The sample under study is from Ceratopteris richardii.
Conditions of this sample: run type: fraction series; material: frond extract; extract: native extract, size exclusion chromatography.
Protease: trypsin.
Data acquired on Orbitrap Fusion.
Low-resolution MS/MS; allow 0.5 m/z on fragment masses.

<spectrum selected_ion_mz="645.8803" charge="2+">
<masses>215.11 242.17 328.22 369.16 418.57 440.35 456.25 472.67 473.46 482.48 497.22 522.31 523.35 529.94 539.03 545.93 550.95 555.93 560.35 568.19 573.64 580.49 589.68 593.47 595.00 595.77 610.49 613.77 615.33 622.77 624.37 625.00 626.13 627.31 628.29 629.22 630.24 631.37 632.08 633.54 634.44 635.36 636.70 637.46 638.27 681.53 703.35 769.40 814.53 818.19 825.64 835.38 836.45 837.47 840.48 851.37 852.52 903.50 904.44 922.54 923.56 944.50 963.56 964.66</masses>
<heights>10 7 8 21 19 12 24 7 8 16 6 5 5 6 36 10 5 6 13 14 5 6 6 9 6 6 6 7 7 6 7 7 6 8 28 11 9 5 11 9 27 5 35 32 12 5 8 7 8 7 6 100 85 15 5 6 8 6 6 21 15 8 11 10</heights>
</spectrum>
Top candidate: TLLQPGLQAPPR
Confidence: 0.99
Modifications: none; Error: +0.4 ppm; Explained intensity: 39%; Order taken from the database: T1-L2, P5-L7, P10-R12
Assigned peaks: 369.16 = y3 | 440.35 = y4 | 568.19 = y5 | 835.38 = y8 | 963.56 = y9 | 482.48 = y9++ | 539.03 = y10++ | 215.11 = b2 | 328.22 = b3 | 456.25 = b4 | 851.37 = b8 | 922.54 = b9 | 636.70 = parent-H2O++ | 923.56 = b9 iso1